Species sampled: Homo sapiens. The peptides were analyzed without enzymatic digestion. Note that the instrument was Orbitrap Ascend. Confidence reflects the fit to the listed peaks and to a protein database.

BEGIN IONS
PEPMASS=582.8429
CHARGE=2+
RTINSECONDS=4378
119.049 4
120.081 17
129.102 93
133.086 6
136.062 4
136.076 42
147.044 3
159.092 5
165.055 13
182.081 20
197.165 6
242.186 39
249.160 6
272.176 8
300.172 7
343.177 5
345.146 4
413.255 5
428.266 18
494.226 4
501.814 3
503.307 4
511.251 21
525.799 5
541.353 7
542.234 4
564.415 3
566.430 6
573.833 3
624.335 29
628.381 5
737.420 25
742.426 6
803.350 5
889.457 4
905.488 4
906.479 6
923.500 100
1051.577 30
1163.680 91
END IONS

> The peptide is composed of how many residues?
It has 9 residues.

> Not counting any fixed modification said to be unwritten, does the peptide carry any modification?
No reportable modification.

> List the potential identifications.
LKWIIKSNY, probability 99%

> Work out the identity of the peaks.
136.076	Y immonium
159.092	W immonium
182.081	y(1)
242.186	b(2)
272.176	int. WI-CO
300.172	int. WI
413.255	int. WII
428.266	b(3)
494.226	y(4)-NH3
511.251	y(4)
541.353	b(4)
573.833	parent-H2O++
624.335	y(5)
737.420	y(6)
905.488	y(7)-H2O
906.479	y(7)-NH3
923.500	y(7)

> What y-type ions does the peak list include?
y1, y4, y5, y6 and y7.

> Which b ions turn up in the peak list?
b2, b3 and b4.